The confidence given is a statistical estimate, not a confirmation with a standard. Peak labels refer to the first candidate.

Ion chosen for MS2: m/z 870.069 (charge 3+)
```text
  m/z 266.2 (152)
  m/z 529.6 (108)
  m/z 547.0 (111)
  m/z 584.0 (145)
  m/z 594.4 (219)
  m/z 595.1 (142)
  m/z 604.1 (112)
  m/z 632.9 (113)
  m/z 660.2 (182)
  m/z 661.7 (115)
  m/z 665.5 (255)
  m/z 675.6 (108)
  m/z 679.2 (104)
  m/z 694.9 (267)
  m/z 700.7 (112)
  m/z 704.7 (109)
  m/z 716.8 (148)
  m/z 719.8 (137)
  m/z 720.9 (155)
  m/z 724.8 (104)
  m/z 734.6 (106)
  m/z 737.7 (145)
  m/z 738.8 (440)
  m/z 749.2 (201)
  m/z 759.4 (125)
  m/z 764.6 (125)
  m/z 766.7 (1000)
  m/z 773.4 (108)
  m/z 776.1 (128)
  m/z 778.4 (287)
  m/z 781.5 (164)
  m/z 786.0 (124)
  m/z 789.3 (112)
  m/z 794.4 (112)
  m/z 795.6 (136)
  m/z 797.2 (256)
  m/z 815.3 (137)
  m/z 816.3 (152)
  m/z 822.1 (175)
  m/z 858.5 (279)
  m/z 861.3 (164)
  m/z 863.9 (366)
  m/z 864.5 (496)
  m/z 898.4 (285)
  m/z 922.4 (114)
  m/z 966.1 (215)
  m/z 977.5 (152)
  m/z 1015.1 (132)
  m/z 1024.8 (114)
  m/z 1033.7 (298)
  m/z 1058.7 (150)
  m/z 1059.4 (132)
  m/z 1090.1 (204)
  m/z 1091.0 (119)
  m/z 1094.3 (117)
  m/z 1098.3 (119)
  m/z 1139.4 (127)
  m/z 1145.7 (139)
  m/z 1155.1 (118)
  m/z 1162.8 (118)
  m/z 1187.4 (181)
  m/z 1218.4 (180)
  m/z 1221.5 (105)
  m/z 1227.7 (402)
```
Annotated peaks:
922.4 y(7)
1058.7 y(8) +K(+8.01)
1187.4 y(9) +E
594.4 y(9)(2+)
816.3 y(13)(2+)
977.5 b(8)
547.0 b(9)(2+) +D
1221.5 b(10) +E
966.1 b(16)(2+)
1227.7 b(20)(2+)
266.2 y(2)-18
766.7 b(13)-18(2+)
863.9 parent-18(3+)
Peptide matches: {"ER(+10.01)DK(+8.01)EVSDDEAEEK(+8.01)EDK(+8.01)EEEK(+8.01)": 0.99}
Mods: a heavy SILAC label on R2, a heavy SILAC label on K4, a heavy SILAC label on K14, a heavy SILAC label on K17 and a heavy SILAC label on K21
Theoretical neutral mass: 2607.1853 Da
Cleavages seen: 8 of 20
Protein match: Heat shock protein HSP 90-alpha (HSP90AA1, P07900)
Protein positions: 225-245
Taxon: Homo sapiens
Precursor neutral mass: 2607.185 Da
Residues the ladder does not order: E1-D8, A11-E12, E15-D16, K17-E20

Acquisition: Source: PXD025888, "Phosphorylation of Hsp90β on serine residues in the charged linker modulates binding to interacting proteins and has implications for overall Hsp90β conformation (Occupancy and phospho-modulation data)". The sample was taken from Homo sapiens. The data come from Orbitrap Fusion. Low-resolution MS/MS; allow 0.5 m/z on fragment masses.